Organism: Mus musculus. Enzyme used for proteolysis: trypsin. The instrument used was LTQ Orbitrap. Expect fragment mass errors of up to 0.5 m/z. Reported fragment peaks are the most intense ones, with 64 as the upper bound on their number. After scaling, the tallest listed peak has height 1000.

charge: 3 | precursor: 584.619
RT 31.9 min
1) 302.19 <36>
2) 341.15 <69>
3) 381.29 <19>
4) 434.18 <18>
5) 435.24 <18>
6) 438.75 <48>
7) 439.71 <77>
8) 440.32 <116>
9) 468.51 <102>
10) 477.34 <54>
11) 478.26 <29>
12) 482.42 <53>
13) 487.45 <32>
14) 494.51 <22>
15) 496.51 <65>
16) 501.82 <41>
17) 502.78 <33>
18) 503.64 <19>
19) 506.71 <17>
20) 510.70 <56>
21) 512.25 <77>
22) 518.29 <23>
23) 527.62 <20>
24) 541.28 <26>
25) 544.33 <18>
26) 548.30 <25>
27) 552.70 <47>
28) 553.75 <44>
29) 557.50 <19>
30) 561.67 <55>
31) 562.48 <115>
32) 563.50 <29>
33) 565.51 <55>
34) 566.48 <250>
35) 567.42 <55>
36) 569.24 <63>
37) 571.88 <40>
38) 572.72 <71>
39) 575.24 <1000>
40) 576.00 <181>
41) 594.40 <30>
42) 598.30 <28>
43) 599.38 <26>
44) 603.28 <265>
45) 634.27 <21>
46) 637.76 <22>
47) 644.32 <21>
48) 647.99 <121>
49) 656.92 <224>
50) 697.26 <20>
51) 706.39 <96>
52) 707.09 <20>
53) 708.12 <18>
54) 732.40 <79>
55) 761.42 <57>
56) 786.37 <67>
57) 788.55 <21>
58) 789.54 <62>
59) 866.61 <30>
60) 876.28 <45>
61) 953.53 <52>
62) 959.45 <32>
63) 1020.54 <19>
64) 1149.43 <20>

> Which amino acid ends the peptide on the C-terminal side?
Arginine, symbol R.

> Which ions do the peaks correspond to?
341.15,y2
440.32,y3
482.42,b9²⁺
496.51,y8²⁺
548.30,b5-NH3
565.51,b5
566.48,b11-H2O²⁺
575.24,b11²⁺
594.40,y10²⁺
603.28,y4
647.99,b12-H2O²⁺
656.92,b12²⁺
706.39,b13²⁺
732.40,y5
761.42,b7
786.37,b14²⁺
789.54,y6
1020.54,b10

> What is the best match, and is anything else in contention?
LHQVSPVDSGEYVC[Carbamidomethyl]R[Label:13C(6)] [99%]

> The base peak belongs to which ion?
m/z 575.24 is labelled b11²⁺, which refers to the first 11 residues (LHQVSPVDSGE), charge 2+.